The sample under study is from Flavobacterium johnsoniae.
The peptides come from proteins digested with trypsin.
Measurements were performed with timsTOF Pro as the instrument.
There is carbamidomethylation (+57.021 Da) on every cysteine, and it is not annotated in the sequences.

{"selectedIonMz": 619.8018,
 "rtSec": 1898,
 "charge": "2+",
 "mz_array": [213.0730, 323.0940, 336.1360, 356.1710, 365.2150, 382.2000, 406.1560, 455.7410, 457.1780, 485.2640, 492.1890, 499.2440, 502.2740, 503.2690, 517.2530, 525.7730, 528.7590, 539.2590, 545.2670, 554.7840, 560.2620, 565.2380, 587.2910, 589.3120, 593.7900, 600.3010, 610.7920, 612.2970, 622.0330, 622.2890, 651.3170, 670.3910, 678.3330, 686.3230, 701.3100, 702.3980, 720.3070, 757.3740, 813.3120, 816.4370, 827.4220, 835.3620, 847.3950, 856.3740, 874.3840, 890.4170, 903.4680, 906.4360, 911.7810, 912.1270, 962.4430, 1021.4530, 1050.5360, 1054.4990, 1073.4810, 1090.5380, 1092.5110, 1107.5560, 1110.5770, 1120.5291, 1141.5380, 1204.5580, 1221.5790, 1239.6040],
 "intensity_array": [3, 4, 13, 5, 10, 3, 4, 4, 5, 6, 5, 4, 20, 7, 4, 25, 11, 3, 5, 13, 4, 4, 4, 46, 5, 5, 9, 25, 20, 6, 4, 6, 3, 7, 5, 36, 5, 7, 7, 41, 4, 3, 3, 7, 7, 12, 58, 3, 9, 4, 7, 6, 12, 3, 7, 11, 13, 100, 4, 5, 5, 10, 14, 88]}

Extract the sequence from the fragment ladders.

The neutral mass of the precursor (m/z 619.8018, 2+) is 1237.589 Da.

y ladder from the C-terminus, baseline water + proton = 19.018:
y? 365.2150: +346.1972 = a gap of unknown composition
y? 502.2740: +137.0590 = H
y? 589.3120: +87.0380 = S
y? 702.3980: +113.0860 = L/I
y? 816.4370: +114.0390 = N
y? 903.4680: +87.0310 = S
y? 1050.5360: +147.0680 = F
y? 1107.5560: +57.0200 = G
Spacing between the final y ion and MH+: 131.04 = M

b ladder from the N-terminus, baseline proton = 1.007:
b? 336.1360: +335.1287 = a gap of unknown composition
b? 874.3840: +538.2480 = a gap of unknown composition
b? 1021.4530: +147.0690 = F
Last b ion to whole peptide (MH+, less water): 199.13 = a gap that fits A + K (order open)

Reading, N- to C-terminus: MGFSNLSHF(199.13 Da) (unresolved stretches are given as masses). Any L could be I.

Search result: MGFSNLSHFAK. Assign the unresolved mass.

AK accounts for the 199.13 gap (calc. 199.132).
Total: 1237.591 Da calculated, 1237.589 Da from the precursor.

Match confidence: 99%
Fragment annotation:
- b3, 336.1360
- int. HFA, 356.1710
- y3, 365.2150
- y4, 502.2740
- y9-NH3(2+), 517.2530
- y9(2+), 525.7730
- y10-H2O(2+), 545.2670
- y5, 589.3120
- prec-H2O(2+), 610.7920
- y6, 702.3980
- b7-NH3, 720.3070
- y7, 816.4370
- b8-H2O, 856.3740
- b8, 874.3840
- y8, 903.4680
- b9, 1021.4530
- y9, 1050.5360
- y10-NH3, 1090.5380
- b10, 1092.5110
- y10, 1107.5560